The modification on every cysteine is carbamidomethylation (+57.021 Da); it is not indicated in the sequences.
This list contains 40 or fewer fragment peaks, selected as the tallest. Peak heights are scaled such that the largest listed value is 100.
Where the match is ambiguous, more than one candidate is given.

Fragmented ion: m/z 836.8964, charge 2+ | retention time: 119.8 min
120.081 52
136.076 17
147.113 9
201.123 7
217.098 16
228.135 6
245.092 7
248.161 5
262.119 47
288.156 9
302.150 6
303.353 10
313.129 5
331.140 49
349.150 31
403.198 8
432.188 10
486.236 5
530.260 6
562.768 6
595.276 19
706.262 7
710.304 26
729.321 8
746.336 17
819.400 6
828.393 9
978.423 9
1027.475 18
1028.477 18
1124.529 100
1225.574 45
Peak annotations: 147.113 y1 +K | 248.161 y2 +T | 595.276 y5 +TDM | 710.304 y6 +D | 1027.475 y9 +GFI | 1124.529 y10 +P | 562.768 y10^2+ | 1225.574 y11 +T | 262.119 b2 +FN | 349.150 b3 +S | 245.092 b2-NH3 | 331.140 b3-H2O | 828.393 parent-NH3^2+ | 201.123 internal VT | 288.156 internal SVT | 302.150 internal PGF | 403.198 internal TPGF | 530.260 internal PGFID | 120.081 Imm-F | 1028.477 y9 isotope
Peptide: FNSVTPGFIDTDMTK
Estimated probability: 0.99
Mods: none | Formula: C74H113N17O25S | Calculated monoisotopic mass: 1671.7814 Da | Precursor error: -1.9 ppm | Explained intensity: 80% | Backbone bonds with an ion: 9 of 14 | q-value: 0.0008 | Protein match: 3-oxoacyl-[acyl-carrier-protein] reductase (fabG, B9L7V7)

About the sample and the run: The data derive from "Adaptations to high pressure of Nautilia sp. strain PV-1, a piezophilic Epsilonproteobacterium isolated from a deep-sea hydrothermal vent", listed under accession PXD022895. The sample was taken from Nautilia sp. PV-1. Experimental condition: strain: PV-1; material: cells; genome: NZ_CP026530. The sample was digested using trypsin. MS instrument: Q Exactive HF.